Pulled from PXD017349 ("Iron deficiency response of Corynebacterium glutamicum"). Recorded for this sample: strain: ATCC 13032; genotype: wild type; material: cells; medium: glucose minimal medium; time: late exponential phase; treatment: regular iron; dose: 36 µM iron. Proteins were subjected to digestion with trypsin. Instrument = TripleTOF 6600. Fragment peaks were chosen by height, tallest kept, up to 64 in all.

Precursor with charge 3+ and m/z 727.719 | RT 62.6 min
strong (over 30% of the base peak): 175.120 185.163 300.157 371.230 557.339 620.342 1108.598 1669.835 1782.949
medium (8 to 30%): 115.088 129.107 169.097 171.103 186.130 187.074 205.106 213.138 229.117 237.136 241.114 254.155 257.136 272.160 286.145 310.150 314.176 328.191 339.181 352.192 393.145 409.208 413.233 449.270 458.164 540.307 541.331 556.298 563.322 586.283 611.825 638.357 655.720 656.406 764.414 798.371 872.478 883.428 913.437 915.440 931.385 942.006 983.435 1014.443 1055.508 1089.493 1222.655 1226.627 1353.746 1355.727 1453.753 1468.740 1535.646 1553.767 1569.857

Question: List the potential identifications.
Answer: ADLVIVTDDNPRSEVPATIR, probability 99%

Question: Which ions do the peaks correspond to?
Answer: 169.097 -> int. PA | 175.120 -> y1 | 187.074 -> b2 | 229.117 -> int. DL | 272.160 -> a3 | 300.157 -> b3 | 540.307 -> y5-NH3 | 557.339 -> y5 | 563.322 -> y10²⁺ | 611.825 -> y11-NH3²⁺ | 620.342 -> y11²⁺ | 656.406 -> y6 | 872.478 -> y8 | 1108.598 -> y10-NH3 | 1222.655 -> y11-NH3 | 1553.767 -> y14-NH3 | 1669.835 -> y15 | 1782.949 -> y16

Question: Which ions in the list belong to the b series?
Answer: b2 and b3.

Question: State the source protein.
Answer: UDP-N-acetylmuramoyl-L-alanyl-D-glutamate--2,6-diaminopimelate ligase (murE, Q8NNN0), residues 410 to 429.